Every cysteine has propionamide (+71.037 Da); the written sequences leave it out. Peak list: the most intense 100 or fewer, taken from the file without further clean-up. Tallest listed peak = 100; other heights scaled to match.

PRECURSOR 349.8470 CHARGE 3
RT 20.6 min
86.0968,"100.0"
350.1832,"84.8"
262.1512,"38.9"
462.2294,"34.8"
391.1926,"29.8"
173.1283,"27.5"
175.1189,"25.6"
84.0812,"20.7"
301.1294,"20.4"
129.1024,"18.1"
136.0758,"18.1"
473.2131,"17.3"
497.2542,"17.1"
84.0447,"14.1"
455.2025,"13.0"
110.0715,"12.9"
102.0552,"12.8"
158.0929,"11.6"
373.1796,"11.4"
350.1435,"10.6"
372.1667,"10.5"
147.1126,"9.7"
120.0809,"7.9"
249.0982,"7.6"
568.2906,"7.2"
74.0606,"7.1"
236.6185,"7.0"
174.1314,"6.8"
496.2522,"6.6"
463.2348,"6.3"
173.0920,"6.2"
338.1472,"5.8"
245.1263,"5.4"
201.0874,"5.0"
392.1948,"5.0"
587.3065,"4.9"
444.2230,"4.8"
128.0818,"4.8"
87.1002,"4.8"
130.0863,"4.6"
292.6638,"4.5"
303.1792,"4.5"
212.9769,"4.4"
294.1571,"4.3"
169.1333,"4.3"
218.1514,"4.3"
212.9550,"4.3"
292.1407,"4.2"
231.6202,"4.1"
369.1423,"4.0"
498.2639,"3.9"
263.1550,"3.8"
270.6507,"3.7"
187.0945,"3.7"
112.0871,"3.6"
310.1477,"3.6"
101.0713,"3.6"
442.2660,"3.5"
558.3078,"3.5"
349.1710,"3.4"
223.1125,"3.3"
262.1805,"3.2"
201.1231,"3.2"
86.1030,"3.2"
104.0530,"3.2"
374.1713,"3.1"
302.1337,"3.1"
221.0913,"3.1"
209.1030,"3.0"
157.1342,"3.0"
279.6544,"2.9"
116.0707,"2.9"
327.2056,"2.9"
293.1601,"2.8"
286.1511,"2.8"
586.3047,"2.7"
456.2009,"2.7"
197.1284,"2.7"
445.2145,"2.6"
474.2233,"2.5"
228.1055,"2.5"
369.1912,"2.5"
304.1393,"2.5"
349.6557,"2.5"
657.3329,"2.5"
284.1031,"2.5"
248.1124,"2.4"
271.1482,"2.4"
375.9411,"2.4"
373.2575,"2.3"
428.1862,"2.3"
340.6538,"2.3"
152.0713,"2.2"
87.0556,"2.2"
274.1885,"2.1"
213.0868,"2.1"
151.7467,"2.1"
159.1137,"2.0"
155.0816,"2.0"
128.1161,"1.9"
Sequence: YHATIAESR
Reliability: confident
PTMs: none
Chemical formula: C45H70N14O15
Bonds covered: 7 of 8
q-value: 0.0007
Organism: Bos taurus
Neutral mass: 1046.519 Da
Peak labels: 74.06 Imm-T, 84.04 Imm-E-H2O, 86.10 Imm-L/I, 87.10 Imm-L/I M+1, 102.06 Imm-E, 110.07 Imm-H, 112.09 Imm-R-NH3, 136.08 Imm-Y, 155.08 int(AT-H2O), 158.09 y1-NH3, 173.09 int(AT), 175.12 y1, 187.09 y3-H2O^2, 201.09 int(AE), 209.10 int(HA), 228.11 b4-H2O^2, 231.62 y4^2, 245.13 y2-NH3, 262.15 y2, 263.16 y2 M+1, 301.13 b2, 302.13 b2 M+1, 372.17 b3, 373.18 y3-H2O, 374.17 y3-NH3, 391.19 y3, 392.19 y3 M+1, 444.22 y4-H2O, 455.20 b4-H2O, 462.23 y4, 463.23 y4 M+1, 473.21 b4, 568.29 b5-H2O, 586.30 b5, 657.33 b6

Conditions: This sample is of Bos taurus origin. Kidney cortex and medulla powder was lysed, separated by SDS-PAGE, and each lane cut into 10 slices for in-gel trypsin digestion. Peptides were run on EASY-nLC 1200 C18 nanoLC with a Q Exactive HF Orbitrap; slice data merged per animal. Sample conditions: strain: German Holstein; material: kidney cortex and medulla; medium: total mixed ration, 15% crude protein. The enzyme used for digestion was trypsin. Acquired on Q Exactive HF.